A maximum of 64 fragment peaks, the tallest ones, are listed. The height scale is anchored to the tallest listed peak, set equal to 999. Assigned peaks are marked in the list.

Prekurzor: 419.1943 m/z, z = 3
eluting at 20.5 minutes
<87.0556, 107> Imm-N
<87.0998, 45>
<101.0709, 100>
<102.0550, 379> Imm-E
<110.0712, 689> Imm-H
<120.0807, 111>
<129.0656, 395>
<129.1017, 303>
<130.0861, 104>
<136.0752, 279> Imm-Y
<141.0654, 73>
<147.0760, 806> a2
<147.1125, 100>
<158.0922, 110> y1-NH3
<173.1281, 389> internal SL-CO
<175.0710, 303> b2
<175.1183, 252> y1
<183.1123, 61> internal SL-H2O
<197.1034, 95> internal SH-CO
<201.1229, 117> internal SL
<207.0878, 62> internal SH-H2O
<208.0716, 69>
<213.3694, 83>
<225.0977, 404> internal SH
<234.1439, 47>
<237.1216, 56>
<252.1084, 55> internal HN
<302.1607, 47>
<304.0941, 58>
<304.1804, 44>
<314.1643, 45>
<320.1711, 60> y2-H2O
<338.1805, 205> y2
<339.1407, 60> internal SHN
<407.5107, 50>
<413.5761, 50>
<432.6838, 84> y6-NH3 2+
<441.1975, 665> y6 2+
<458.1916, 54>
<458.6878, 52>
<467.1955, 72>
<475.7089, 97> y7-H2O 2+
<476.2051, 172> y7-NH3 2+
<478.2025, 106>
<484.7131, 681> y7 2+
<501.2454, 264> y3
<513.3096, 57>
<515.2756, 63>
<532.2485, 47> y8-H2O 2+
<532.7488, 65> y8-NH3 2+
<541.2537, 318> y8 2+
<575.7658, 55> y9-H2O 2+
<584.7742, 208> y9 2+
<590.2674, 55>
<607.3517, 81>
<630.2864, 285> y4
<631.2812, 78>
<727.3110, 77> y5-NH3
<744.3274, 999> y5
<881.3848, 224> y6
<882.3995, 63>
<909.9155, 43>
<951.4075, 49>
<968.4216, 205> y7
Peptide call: SSLSHNEYYR
Probability: 0.99
Modifications: none; Share of listed intensity explained: 78%

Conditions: Species sampled: Maribacter sp. MAR_2009_72. Experimental condition: strain: MAR_2009_72 (DSM 29384); material: cells; medium: HaHa_100V with 0.3 g/L casamino acids; treatment: galactose; dose: 2 g/L; time: harvest at OD600 0.25. Digest: trypsin. Instrument: Q Exactive HF (fragmentation by HCD).